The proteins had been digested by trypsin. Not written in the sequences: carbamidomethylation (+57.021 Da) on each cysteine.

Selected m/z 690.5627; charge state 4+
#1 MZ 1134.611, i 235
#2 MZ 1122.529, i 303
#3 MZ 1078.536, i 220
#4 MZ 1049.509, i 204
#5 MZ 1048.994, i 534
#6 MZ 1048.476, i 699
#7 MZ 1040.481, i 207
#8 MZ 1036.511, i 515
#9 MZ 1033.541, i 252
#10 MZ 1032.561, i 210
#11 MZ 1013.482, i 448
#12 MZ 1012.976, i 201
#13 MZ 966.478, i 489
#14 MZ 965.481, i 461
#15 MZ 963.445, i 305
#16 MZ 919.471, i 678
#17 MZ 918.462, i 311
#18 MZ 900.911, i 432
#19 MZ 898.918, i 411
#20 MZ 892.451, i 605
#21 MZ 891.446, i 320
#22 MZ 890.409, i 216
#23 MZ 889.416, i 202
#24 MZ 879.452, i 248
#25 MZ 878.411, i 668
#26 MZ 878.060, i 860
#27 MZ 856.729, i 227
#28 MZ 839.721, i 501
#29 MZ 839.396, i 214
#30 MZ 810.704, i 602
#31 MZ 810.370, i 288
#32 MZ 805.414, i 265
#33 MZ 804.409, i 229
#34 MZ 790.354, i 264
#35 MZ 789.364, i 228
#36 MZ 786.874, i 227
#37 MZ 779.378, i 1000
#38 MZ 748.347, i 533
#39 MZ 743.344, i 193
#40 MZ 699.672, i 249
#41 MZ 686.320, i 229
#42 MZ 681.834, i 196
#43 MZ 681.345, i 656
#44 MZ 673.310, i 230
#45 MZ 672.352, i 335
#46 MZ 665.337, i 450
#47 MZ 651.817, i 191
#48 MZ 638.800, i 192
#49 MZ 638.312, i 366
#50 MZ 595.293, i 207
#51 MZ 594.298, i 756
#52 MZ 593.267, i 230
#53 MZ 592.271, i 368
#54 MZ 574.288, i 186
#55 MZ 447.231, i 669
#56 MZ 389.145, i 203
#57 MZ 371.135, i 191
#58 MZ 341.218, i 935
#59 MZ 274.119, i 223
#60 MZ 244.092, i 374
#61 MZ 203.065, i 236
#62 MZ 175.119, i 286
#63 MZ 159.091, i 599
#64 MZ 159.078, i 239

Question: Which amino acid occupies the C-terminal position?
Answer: The residue is arginine (R).

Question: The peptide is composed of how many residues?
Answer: 26 residues.

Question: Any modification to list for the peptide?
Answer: Yes. To report: oxidation on M6.

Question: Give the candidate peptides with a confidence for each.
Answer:
  GADSWM(ox)AVESHAAEHQASVNAFSNAR, 95%

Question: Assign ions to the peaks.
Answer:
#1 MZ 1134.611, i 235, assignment n/a
#2 MZ 1122.529, i 303, assignment n/a
#3 MZ 1078.536, i 220, assignment n/a
#4 MZ 1049.509, i 204, assignment n/a
#5 MZ 1048.994, i 534, assignment n/a
#6 MZ 1048.476, i 699, assignment n/a
#7 MZ 1040.481, i 207, assignment n/a
#8 MZ 1036.511, i 515, assignment y10
#9 MZ 1033.541, i 252, assignment n/a
#10 MZ 1032.561, i 210, assignment n/a
#11 MZ 1013.482, i 448, assignment y19²⁺+i
#12 MZ 1012.976, i 201, assignment y19²⁺
#13 MZ 966.478, i 489, assignment y9+i
#14 MZ 965.481, i 461, assignment y9
#15 MZ 963.445, i 305, assignment y18²⁺
#16 MZ 919.471, i 678, assignment n/a
#17 MZ 918.462, i 311, assignment n/a
#18 MZ 900.911, i 432, assignment n/a
#19 MZ 898.918, i 411, assignment y17²⁺
#20 MZ 892.451, i 605, assignment n/a
#21 MZ 891.446, i 320, assignment n/a
#22 MZ 890.409, i 216, assignment y17-NH3²⁺
#23 MZ 889.416, i 202, assignment n/a
#24 MZ 879.452, i 248, assignment n/a
#25 MZ 878.411, i 668, assignment n/a
#26 MZ 878.060, i 860, assignment n/a
#27 MZ 856.729, i 227, assignment n/a
#28 MZ 839.721, i 501, assignment n/a
#29 MZ 839.396, i 214, assignment n/a
#30 MZ 810.704, i 602, assignment y22³⁺+i
#31 MZ 810.370, i 288, assignment y22³⁺
#32 MZ 805.414, i 265, assignment n/a
#33 MZ 804.409, i 229, assignment n/a
#34 MZ 790.354, i 264, assignment n/a
#35 MZ 789.364, i 228, assignment n/a
#36 MZ 786.874, i 227, assignment y15²⁺
#37 MZ 779.378, i 1000, assignment y7
#38 MZ 748.347, i 533, assignment y21³⁺
#39 MZ 743.344, i 193, assignment n/a
#40 MZ 699.672, i 249, assignment n/a
#41 MZ 686.320, i 229, assignment n/a
#42 MZ 681.834, i 196, assignment n/a
#43 MZ 681.345, i 656, assignment n/a
#44 MZ 673.310, i 230, assignment n/a
#45 MZ 672.352, i 335, assignment n/a
#46 MZ 665.337, i 450, assignment y6
#47 MZ 651.817, i 191, assignment n/a
#48 MZ 638.800, i 192, assignment n/a
#49 MZ 638.312, i 366, assignment n/a
#50 MZ 595.293, i 207, assignment n/a
#51 MZ 594.298, i 756, assignment y5
#52 MZ 593.267, i 230, assignment n/a
#53 MZ 592.271, i 368, assignment n/a
#54 MZ 574.288, i 186, assignment n/a
#55 MZ 447.231, i 669, assignment y4
#56 MZ 389.145, i 203, assignment DSW internal
#57 MZ 371.135, i 191, assignment DSW-H2O internal
#58 MZ 341.218, i 935, assignment n/a
#59 MZ 274.119, i 223, assignment n/a
#60 MZ 244.092, i 374, assignment b3
#61 MZ 203.065, i 236, assignment n/a
#62 MZ 175.119, i 286, assignment y1
#63 MZ 159.091, i 599, assignment Imm-W
#64 MZ 159.078, i 239, assignment n/a

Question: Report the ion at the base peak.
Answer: The signal at m/z 779.378 is annotated y7: the last 7 residues (NAFSNAR), charge 1+.

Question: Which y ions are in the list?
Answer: y1, y4, y5, y6, y7, y9, y10, y15, y17, y18, y19, y21 and y22.

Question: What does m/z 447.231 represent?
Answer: That's y4 at m/z 447.231, in other words the last 4 residues (SNAR), charge 1+.